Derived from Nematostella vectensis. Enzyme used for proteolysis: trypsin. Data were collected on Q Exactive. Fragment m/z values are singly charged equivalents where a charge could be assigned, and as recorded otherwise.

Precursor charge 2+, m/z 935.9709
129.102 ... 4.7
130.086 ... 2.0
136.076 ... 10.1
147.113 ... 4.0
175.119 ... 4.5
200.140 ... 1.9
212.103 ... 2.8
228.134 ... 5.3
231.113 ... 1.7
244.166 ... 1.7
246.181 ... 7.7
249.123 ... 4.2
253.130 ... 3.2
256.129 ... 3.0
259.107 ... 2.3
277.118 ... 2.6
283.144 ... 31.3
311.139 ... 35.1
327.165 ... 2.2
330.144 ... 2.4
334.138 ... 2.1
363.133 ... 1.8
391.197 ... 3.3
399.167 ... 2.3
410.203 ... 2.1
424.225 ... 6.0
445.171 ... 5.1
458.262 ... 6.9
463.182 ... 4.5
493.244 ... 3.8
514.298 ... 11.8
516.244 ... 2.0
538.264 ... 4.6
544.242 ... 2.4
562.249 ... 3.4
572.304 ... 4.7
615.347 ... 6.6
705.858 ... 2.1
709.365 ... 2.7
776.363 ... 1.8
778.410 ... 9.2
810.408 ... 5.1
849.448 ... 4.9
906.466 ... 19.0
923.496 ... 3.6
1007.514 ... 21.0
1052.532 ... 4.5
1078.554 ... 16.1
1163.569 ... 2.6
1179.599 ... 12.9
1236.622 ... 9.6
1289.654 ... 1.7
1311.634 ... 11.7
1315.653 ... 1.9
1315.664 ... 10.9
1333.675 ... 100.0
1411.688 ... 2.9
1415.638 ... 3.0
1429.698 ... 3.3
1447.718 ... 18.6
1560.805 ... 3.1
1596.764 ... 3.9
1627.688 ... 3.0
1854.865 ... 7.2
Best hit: FYINPGTATGAYTPLER
Assignment confidence: 99%
Modifications: none
Matched intensity: 73%
Bond coverage: 13 of 16
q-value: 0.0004
Protein match: Vacuolar protein sorting-associated protein 29 (NEMVEDRAFT_v1g182326, A7RV73)
Residues: 128-144
Precursor neutral mass: 1869.927 Da
Residues whose order the peaks leave open: F1-Y2, P14-E16
Annotated peaks:
m/z 175.119: y1
m/z 514.298: y4
m/z 615.347: y5
m/z 778.410: y6
m/z 849.448: y7
m/z 906.466: y8
m/z 1007.514: y9
m/z 1078.554: y10
m/z 1179.599: y11
m/z 1236.622: y12
m/z 1333.675: y13
m/z 1447.718: y14
m/z 1560.805: y15
m/z 311.139: b2
m/z 424.225: b3
m/z 538.264: b4
m/z 1315.664: y13-H2O
m/z 1429.698: y14-H2O
m/z 776.363: b7-NH3
m/z 283.144: a2
m/z 200.140: int(IN-CO)
m/z 212.103: int(NP)
m/z 228.134: int(IN)
m/z 256.129: int(PGT)
m/z 327.165: int(PGTA)
m/z 391.197: int(YIN)
m/z 136.076: Y immonium